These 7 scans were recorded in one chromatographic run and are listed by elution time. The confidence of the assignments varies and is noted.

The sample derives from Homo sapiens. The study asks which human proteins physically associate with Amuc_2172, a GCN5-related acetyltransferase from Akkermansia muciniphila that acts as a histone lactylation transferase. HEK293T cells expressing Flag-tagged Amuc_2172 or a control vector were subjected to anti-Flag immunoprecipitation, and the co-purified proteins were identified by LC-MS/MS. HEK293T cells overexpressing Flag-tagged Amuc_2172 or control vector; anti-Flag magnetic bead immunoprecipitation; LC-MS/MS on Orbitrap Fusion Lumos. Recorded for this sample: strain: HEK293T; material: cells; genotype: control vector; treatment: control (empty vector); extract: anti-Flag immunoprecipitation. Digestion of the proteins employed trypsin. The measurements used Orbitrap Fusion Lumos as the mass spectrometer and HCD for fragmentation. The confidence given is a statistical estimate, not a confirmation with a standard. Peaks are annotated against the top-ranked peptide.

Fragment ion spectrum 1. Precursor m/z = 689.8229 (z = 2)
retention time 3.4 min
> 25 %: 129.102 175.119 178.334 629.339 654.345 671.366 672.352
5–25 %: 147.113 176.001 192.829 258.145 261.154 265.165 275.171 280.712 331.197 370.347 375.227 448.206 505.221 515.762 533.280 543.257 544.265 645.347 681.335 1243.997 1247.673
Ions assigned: no assignments
Putative peptide: none found

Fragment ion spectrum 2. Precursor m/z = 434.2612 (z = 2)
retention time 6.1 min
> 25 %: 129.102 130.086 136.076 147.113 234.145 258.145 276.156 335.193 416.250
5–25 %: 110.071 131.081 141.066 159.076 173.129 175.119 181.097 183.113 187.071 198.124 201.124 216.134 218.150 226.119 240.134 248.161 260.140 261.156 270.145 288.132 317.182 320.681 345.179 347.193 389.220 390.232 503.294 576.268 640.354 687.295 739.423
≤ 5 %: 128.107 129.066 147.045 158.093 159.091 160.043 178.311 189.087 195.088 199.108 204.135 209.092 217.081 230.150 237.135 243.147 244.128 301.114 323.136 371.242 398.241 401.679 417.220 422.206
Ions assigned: no assignments
Putative peptide: unknown

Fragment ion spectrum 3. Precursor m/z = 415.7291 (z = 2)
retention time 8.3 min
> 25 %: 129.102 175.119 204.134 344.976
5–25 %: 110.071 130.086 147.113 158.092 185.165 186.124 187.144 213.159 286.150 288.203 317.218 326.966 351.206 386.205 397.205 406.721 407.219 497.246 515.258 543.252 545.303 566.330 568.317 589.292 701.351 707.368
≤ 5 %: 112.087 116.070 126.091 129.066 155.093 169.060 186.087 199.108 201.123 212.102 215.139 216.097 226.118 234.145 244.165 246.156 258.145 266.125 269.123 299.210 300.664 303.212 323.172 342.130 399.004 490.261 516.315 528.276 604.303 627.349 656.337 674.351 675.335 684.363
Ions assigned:
175.119  y1
288.203  y2
545.303  y5
674.351  y6
286.150  b2
543.252  b5
656.337  b6
158.092  y1-17
528.276  y5-17
269.123  b2-17
515.258  a5
406.721  precursor-18^2+
112.087  Imm-R-17
Putative peptide: REGAEIR
Reliability: 55%
Other contenders: n/a

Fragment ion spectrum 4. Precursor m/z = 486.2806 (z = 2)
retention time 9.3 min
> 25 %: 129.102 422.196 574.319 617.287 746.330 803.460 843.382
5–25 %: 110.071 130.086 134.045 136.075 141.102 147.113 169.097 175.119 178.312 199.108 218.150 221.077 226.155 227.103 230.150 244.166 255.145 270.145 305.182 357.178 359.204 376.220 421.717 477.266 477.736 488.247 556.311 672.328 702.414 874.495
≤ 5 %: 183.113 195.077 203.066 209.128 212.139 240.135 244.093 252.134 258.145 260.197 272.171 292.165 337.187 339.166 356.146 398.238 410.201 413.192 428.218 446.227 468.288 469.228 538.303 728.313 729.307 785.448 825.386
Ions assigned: no assignments
Putative peptide: no reliable match
A peptide near this m/z would explain some peaks: KPEEESPR/2 at m/z 486.25, with y1 175.119, b2 226.155, y2 272.171, y3 359.204, y4 488.247, y5 617.287, y6 746.330, y7 843.382

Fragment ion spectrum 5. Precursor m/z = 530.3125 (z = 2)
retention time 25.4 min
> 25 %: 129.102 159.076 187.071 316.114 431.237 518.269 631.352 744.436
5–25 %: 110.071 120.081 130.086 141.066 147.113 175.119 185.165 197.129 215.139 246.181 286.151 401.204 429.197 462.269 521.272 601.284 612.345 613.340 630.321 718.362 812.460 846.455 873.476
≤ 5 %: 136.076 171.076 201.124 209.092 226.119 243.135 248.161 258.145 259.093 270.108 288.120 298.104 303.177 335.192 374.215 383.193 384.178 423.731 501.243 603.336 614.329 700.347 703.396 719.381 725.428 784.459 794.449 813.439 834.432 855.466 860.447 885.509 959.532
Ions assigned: no assignments
Putative peptide: no peptide assigned

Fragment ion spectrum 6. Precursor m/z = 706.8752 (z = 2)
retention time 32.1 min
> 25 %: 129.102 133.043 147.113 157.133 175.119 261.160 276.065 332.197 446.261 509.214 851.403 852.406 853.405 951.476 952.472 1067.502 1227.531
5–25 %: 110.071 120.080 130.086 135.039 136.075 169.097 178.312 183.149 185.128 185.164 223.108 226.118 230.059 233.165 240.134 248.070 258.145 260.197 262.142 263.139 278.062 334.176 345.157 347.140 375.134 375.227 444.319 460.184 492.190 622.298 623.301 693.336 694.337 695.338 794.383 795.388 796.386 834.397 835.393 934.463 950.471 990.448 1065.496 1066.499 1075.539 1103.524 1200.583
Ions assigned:
175.119  y1
990.448  y8
1103.524  y9
1200.583  y10
185.164  a2
Putative peptide: LVPLNQESVEER
Reliability: 60%
Other contenders: n/a
Probable co-eluting peptide: ALC[Carbamidomethyl]DVGTAISC[Carbamidomethyl]SR/2 at m/z 705.33, with b2 185.128, b3 345.157, b4 460.184, y4 509.214, y5 622.298, y6 693.336, y7 794.383, y8 851.403, y9 950.471, y10 1065.496

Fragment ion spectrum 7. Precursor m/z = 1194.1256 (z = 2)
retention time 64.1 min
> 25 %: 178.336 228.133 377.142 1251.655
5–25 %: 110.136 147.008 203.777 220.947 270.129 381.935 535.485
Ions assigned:
1251.655  y12
228.133  b2
Putative peptide: NILDRQDPPSVVVTSHQAPGEK
Reliability: 35%
Other contenders: n/a